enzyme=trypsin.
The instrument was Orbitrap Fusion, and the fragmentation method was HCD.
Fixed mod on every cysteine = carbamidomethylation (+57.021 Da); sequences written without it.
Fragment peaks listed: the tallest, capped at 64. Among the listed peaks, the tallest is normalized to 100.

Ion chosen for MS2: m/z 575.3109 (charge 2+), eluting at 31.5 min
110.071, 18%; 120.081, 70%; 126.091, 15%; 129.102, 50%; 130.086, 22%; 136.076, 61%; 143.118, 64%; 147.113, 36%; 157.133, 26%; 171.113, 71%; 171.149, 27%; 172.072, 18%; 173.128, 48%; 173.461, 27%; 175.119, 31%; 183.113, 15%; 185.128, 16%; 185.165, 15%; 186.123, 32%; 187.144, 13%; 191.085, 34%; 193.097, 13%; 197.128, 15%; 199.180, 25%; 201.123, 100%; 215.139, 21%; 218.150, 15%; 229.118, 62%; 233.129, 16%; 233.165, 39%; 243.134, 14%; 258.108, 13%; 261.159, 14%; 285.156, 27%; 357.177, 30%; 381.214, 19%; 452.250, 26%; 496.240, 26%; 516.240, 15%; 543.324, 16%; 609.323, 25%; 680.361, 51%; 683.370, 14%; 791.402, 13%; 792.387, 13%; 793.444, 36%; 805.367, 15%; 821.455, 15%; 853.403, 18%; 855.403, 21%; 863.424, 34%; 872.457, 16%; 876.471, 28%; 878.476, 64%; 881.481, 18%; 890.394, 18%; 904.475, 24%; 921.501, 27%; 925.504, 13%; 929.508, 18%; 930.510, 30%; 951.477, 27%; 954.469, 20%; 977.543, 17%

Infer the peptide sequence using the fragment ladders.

From precursor m/z 575.3109 and charge 2+, the neutral mass comes to 1148.607 Da.

Start at 19.018 (water plus a proton) and follow the y series from the C-terminus:
y1 147.113: +128.095 = K
y2 218.150: +71.037 = A
y3 381.214: +163.064 = Y
y4 496.240: +115.026 = D
y5 609.323: +113.083 = L/I
y6 680.361: +71.038 = A
y7 793.444: +113.083 = L/I
y8 921.501: +128.057 = Q
Last y ion to whole peptide (MH+): 228.11 = a mass that would fit D + L/I, or E + V

Series: b; read from: N-terminus; start: a proton (1.007):
b2 229.118: +228.111 = a mass that would fit D + L/I, or E + V, or M + P
b3 357.177: +128.059 = Q

Putting the steps together: <228.111>QLALDYAK. This is not a full sequence. L = Leu or Ile.

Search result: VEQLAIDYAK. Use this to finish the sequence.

Gap 228.111 -> VE (228.111)
Its calculated mass is 1148.608 Da, and the precursor gives 1148.607.

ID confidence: 0.99
Marked peaks: y1-H2O (129.102) | y1-NH3 (130.086) | imm. Y (136.076) | y1 (147.113) | a2 (201.123) | y2 (218.150) | b2 (229.118) | b3 (357.177) | y3 (381.214) | b4-H2O (452.250) | y4 (496.240) | y5 (609.323) | y6 (680.361) | y7 (793.444) | y8-NH3 (904.475) | y8 (921.501)